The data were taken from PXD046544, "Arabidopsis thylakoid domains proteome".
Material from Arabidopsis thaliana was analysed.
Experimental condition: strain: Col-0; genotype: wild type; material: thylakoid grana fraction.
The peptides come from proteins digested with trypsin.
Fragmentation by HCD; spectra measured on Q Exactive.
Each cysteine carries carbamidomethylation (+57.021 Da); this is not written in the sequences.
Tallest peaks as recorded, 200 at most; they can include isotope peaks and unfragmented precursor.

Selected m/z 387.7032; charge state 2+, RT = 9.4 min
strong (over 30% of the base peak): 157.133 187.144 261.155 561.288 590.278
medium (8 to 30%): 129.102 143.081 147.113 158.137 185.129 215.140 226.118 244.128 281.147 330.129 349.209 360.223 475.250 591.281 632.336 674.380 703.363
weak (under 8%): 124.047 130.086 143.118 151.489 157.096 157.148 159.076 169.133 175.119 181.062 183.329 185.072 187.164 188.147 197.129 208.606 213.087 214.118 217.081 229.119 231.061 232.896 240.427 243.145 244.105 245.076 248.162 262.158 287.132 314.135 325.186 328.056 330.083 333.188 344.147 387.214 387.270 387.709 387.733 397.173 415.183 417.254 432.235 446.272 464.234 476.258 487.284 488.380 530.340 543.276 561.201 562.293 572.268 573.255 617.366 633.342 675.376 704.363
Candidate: ALDDVNK, probability 99%
Modified residues: none
Elemental formula: C32H55N9O13
Theoretical neutral mass: 773.3919 Da
Intensity explained: 51%
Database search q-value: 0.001
Order not shown by the fragments: none
What each peak is:
y1-18	129.10
y1-17	130.09
y1	147.11
a2	157.13
a2+i	158.14
b2	185.13
int. VN	214.12
int. LD	229.12
int. DD	231.06
y2-18	243.15
y2-17	244.13
y2	261.16
y2+i	262.16
y5-17(2+)	287.13
int. DDV	330.13
int. LDD	344.15
y3	360.22
b4-18	397.17
b4	415.18
y4	475.25
y4+i	476.26
y5-18	572.27
y5-17	573.26
y5	590.28
y5+i	591.28
y6	703.36
y6+i	704.36